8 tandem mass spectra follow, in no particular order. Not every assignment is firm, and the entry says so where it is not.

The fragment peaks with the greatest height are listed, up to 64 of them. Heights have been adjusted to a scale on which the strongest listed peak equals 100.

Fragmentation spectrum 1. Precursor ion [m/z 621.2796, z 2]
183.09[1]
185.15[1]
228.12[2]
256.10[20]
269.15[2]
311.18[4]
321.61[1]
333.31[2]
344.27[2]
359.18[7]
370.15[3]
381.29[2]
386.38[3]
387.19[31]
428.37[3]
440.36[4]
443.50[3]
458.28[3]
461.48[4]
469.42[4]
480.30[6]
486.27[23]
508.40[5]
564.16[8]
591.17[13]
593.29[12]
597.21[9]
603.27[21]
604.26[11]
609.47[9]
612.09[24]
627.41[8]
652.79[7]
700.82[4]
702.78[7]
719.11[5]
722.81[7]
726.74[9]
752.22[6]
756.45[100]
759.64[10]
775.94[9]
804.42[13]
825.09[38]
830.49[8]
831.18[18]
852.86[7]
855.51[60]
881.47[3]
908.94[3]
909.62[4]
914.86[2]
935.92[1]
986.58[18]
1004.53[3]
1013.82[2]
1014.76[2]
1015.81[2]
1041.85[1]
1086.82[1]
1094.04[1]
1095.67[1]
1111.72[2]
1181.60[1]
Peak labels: 333.31 y3 +GEK | 480.30 y4 +F | 627.41 y5 +F | 756.45 y6 +E | 855.51 y7 +V | 428.37 y7 2+ | 986.58 y8 +M | 256.10 b2 +[+26.0157]-ND | 387.19 b3 +M | 486.27 b4 +V | 909.62 b7 +EFF | 609.47 y5-H2O | 370.15 b3-NH3 | 597.21 b5-H2O | 228.12 a2 | 359.18 a3 | 458.28 a4 | 881.47 a7
First choice: [+26.0157]-NDMVEFFGEK (75%)

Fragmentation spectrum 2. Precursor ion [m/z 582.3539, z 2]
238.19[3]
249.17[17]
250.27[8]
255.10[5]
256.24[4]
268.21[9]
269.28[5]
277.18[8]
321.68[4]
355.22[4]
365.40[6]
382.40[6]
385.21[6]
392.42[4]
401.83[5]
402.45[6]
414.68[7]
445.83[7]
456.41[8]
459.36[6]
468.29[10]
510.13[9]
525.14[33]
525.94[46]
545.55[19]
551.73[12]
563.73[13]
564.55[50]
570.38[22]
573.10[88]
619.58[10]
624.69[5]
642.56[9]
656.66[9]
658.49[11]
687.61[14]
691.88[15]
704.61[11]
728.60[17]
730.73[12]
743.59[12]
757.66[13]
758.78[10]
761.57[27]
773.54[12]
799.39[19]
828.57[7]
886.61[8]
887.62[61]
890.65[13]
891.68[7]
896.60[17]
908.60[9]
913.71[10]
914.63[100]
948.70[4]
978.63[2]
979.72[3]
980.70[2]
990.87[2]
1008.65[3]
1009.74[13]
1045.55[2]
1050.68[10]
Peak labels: 268.21 y2 +LK[+8.0142] | 468.29 y4 +AE | 728.60 y6 +FL | 914.63 y8 +DA | 1050.68 y9 +K[+8.0142] | 525.94 y9 2+ | 365.40 b3 +IK[+8.0142]D | 896.60 b8 | 1009.74 b9 +L | 573.10 parent-H2O 2+
First choice: IK[+8.0142]DAFLAELK[+8.0142] (99%)
PTMs: a heavy SILAC label on K2 and a heavy SILAC label on K10 | Elemental formula: C42[13C]12H90N8[15N]4O15 | Mass error: -0.0 ppm

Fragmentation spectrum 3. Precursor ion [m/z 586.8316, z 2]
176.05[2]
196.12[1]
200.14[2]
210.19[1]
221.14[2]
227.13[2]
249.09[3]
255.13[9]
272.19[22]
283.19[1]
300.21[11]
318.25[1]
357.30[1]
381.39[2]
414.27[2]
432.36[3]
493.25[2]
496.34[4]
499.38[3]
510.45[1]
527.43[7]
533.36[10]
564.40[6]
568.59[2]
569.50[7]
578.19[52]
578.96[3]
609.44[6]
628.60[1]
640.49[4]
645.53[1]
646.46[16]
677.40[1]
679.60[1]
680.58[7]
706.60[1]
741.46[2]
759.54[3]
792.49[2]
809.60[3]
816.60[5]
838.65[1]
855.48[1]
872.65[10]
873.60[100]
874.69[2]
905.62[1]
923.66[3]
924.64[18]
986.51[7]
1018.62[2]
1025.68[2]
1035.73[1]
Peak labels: 318.25 y2 +YK[+8.0142] | 432.36 y3 +N | 533.36 y4 +T | 646.46 y5 +L | 759.54 y6 +L | 816.60 y7 +G | 873.60 y8 +G | 300.21 b2 +WL | 527.43 b5 +GGL | 640.49 b6 +L | 1018.62 b9 +TNY | 272.19 a2 | 499.38 a5 | 578.19 parent-H2O 2+ | 874.69 y8 isotope
First choice: WLGGLLTNYK[+8.0142] (75%); WLGGILTNYK[+8.0142] (20%)
These differ only by I and L, which have the same mass.

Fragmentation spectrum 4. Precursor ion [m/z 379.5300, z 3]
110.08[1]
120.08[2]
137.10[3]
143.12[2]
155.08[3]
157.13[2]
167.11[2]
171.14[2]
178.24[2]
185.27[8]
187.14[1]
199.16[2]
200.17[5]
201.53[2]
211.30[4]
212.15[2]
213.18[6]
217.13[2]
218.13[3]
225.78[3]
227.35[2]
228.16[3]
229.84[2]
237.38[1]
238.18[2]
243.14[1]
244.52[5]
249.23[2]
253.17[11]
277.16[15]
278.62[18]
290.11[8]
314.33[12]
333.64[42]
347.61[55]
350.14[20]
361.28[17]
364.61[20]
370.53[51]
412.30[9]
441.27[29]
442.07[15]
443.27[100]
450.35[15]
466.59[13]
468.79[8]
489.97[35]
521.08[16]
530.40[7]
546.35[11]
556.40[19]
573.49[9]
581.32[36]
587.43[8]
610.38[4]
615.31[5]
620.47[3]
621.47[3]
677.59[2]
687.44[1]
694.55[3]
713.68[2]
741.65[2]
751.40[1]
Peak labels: 185.27 y1 +R[+10.0083] | 314.33 y2 +E | 443.27 y3 +E | 556.40 y4 +L | 278.62 y4 2+ | 687.44 y5 +M | 450.35 b4 | 225.78 b4 2+ | 581.32 b5 +M | 694.55 b6 +L | 347.61 b6 2+ | 412.30 b7 2+ +E
First choice: AHLQMLEER[+10.0083] (95%)
PTMs: a heavy SILAC label on R9 | Elemental formula: C41[13C]6H79N11[15N]4O15S | Mass error: -0.2 ppm

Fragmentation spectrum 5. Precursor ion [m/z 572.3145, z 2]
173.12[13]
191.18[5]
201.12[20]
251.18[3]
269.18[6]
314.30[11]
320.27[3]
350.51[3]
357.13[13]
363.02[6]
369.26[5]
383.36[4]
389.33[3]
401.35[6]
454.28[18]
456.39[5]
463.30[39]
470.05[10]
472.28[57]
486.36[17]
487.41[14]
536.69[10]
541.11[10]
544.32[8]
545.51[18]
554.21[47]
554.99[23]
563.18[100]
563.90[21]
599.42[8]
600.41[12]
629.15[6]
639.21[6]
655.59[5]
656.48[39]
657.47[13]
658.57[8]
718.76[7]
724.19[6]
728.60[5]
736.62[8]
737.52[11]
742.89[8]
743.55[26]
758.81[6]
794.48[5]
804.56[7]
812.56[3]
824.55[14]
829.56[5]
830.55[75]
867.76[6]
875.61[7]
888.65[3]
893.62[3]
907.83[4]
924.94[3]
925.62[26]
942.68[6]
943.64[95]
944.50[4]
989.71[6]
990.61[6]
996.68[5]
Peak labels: 486.36 y4 | 599.42 y5 +L | 656.48 y6 +G | 743.55 y7 +S | 830.55 y8 +S | 943.64 y9 +I | 472.28 y9 2+ | 201.12 b2 +TV | 314.30 b3 +I | 401.35 b4 +S | 545.51 b6 +SG | 888.65 b9 +LET | 812.56 y8-H2O | 925.62 y9-H2O | 383.36 b4-H2O | 173.12 a2 | 563.18 parent-H2O 2+ | 657.47 y6 isotope | 944.50 y9 isotope
First choice: TVISSGLETAR[+10.0083] (99%)
PTMs: a heavy SILAC label on R11 | Elemental formula: C41[13C]6H84N10[15N]4O18 | Mass error: -2.3 ppm

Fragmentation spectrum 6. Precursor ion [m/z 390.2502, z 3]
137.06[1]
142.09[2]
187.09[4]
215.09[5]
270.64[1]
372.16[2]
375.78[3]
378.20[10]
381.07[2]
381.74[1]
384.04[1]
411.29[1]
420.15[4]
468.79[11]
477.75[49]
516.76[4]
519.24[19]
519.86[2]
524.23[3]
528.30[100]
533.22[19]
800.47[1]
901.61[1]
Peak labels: 420.15 y7 2+ | 477.75 y8 2+ +D | 528.30 y9 2+ +T | 215.09 b2 +IT | 375.78 y6-H2O 2+ | 468.79 y8-H2O 2+ | 519.24 y9-H2O 2+ | 187.09 a2
First choice: ITDAIDK[+8.0142]LK[+8.0142]K[+8.0142] (90%)
PTMs: a heavy SILAC label on K7, a heavy SILAC label on K9 and a heavy SILAC label on K10 | Elemental formula: C33[13C]18H93N7[15N]6O16 | Mass error: -0.1 ppm

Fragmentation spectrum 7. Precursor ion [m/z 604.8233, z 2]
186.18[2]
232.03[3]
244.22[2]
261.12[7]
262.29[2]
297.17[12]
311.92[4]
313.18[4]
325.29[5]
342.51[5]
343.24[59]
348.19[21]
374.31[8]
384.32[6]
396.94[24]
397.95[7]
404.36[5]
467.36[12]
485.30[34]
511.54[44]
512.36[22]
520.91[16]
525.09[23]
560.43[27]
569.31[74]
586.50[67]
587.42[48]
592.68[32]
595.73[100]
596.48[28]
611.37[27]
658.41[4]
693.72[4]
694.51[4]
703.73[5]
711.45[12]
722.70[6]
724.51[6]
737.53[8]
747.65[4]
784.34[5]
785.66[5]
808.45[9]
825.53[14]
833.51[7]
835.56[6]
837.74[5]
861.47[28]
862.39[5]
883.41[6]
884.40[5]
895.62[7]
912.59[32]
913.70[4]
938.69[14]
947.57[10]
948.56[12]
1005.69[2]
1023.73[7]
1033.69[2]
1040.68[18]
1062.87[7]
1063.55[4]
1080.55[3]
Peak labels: 261.12 y2 +NK | 348.19 y3 +S | 485.30 y4 +H | 711.45 y6 +LI | 825.53 y7 +N | 912.59 y8 +S | 1040.68 y9 +Q | 520.91 y9 2+ | 297.17 b3 +[+26.0157]-AAQ | 384.32 b4 +S | 611.37 b6 +NL | 724.51 b7 +I | 861.47 b8 +H | 948.56 b9 +S | 244.22 y2-NH3 | 467.36 y4-H2O | 694.51 y6-NH3 | 808.45 y7-NH3 | 833.51 a8 | 595.73 parent-H2O 2+ | 862.39 b8 isotope | 913.70 y8 isotope
First choice: [+26.0157]-AAQSNLIHSNK (45%)

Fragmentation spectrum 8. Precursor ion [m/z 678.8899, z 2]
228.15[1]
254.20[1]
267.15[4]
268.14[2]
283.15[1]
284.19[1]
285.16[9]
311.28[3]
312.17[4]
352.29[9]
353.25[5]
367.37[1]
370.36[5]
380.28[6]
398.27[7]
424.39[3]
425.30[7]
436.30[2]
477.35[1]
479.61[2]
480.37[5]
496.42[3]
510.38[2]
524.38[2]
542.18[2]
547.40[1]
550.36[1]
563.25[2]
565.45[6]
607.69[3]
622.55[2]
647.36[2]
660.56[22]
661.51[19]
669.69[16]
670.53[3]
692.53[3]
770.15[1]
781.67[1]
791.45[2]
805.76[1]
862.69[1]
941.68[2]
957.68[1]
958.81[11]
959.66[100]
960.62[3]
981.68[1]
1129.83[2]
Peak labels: 692.53 y6 | 959.66 y9 +PAV | 480.37 y9 2+ | 1129.83 y11 +GI | 565.45 y11 2+ | 622.55 y12 2+ +N | 285.16 b3 +ING | 398.27 b4 +I | 941.68 y9-H2O | 267.15 b3-H2O | 380.28 b4-H2O | 647.36 b7-H2O | 370.36 a4 | 669.69 parent-H2O 2+ | 960.62 y9 isotope
First choice: INGIPAVEVHATK[+8.0142] (99%)
PTMs: a heavy SILAC label on K13 | Elemental formula: C54[13C]6H101N15[15N]2O18 | Mass error: -0.0 ppm

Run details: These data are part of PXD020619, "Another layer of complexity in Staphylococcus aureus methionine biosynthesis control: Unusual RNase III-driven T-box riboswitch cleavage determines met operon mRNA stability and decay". The material is from Staphylococcus aureus subsp. aureus str. Newman. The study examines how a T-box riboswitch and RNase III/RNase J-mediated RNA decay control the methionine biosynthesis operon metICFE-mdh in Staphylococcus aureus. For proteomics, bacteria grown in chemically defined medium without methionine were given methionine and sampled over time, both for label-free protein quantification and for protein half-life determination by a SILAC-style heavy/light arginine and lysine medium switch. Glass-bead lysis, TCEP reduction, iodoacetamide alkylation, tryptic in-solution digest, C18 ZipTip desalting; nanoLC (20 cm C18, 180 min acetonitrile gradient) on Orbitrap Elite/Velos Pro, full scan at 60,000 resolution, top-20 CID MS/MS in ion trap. Digestion was done with trypsin. Low-resolution MS/MS; allow 0.5 m/z on fragment masses.